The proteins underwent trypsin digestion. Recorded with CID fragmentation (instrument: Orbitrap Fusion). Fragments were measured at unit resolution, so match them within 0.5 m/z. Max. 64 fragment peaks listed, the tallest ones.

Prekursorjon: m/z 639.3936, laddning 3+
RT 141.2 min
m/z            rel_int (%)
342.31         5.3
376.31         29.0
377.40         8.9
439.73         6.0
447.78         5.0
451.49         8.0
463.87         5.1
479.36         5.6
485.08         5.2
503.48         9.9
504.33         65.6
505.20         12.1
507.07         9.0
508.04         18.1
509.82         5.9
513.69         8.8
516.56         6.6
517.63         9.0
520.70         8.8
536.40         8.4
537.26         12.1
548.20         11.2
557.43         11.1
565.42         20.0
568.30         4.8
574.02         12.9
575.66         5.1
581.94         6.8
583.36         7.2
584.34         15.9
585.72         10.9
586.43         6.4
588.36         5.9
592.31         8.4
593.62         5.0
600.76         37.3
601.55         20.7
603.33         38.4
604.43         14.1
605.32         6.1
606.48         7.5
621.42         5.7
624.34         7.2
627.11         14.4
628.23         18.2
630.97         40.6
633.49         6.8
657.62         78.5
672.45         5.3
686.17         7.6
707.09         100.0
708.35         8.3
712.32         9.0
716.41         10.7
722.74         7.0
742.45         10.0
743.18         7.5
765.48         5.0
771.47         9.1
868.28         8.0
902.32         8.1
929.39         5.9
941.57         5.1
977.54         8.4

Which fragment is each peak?
376.31 (y1 +K[+229.1629]), 504.33 (y2 +Q), 603.33 (y3 +V), 716.41 (y4 +L), 902.32 (y6 +DA), 592.31 (b3 +[+229.1629]-QYA), 508.04 (b7^2), 600.76 (b9^2 +DA), 657.62 (b10^2 +L), 707.09 (b11^2 +V), 377.40 (y1 M+1), 505.20 (y2 M+1), 604.43 (y3 M+1)

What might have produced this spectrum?
[+229.1629]-QYAPVLIDALVQK[+229.1629]
Conf.: 99%